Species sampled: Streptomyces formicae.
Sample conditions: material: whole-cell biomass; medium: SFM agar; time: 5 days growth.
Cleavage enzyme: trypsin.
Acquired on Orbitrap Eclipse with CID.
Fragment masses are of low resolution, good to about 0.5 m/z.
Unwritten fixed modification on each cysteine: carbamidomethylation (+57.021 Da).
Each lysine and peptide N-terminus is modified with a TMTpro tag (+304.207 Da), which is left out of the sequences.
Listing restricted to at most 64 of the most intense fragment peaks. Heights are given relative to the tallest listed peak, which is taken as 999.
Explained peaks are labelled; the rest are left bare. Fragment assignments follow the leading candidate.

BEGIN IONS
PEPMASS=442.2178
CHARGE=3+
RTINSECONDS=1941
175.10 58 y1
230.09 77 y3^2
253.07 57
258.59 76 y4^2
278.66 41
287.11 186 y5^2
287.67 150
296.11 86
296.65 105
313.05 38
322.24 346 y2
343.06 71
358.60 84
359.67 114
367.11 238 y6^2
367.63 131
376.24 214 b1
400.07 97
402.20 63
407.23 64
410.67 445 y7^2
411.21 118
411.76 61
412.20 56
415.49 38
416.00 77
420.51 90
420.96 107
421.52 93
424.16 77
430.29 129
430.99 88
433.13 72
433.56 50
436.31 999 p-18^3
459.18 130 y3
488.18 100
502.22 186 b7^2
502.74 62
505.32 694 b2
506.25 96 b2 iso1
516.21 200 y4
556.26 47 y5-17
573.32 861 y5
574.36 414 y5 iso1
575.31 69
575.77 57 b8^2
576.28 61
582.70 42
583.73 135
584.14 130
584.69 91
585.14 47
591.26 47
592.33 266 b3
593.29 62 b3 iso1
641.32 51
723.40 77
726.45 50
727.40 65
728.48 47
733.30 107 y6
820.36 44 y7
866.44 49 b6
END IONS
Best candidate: AESCGGHFR
Probability correct: 99%
Modified residues: only the fixed ones
Molecular formula: C49[13C]7H86N16[15N]2O17S
Calculated mass: 1323.6315 Da
Bonds covered: 8 of 8
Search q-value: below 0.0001
Source protein: succinate dehydrogenase (KY5_7431, A0A291QL66)
Taxon: Streptomyces formicae
Precursor neutral mass: 1323.632 Da
Order not shown by the fragments: none